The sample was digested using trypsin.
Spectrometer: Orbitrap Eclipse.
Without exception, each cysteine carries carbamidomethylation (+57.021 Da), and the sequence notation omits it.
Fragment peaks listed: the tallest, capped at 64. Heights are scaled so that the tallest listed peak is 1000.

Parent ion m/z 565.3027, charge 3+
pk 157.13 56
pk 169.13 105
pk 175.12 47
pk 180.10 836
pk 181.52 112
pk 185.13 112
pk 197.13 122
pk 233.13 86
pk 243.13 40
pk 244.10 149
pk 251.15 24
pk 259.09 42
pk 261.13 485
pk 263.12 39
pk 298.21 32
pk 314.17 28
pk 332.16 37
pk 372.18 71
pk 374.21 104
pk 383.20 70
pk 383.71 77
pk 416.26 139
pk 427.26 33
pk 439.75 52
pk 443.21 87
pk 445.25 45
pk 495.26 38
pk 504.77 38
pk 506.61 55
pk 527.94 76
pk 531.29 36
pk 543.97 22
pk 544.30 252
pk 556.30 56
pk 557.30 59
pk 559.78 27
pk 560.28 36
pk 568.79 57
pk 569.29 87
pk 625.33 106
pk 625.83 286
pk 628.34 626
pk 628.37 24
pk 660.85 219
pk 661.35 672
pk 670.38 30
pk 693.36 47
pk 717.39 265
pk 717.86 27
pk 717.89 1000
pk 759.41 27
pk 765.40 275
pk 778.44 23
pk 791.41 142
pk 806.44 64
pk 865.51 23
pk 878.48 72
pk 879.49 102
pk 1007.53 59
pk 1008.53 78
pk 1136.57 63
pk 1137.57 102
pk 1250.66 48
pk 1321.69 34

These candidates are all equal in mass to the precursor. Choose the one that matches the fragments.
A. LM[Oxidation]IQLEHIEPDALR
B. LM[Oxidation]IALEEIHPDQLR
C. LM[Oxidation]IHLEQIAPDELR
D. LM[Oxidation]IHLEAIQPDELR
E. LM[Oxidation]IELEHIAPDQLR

Candidate B, LM[Oxidation]IALEEIHPDQLR. Matching the b and y ions to the spectrum gives 5 for A, 17 for B, 5 for C, 5 for D and 8 for E.

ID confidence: 0.99
Annotated peaks: 175.12 y1, 416.26 y3, 531.29 y4, 628.34 y5, 765.40 y6, 383.20 y6++, 878.48 y7, 439.75 y7++, 1007.53 y8, 1136.57 y9, 568.79 y9++, 625.33 y10++, 660.85 y11++, 717.39 y12++, 261.13 b2, 374.21 b3, 445.25 b4, 495.26 y8-H2O++, 559.78 y9-H2O++, 197.13 b2-CH4SO, 865.51 b8-CH4SO, 233.13 a2, 543.97 precursor-CH4SO+++, 298.21 int IAL, 314.17 int ALE, 332.16 int M[Oxidation]IA, 372.18 int LEE, 427.26 int IALE, 443.21 int ALEE, 560.28 y9-H2O++ 13C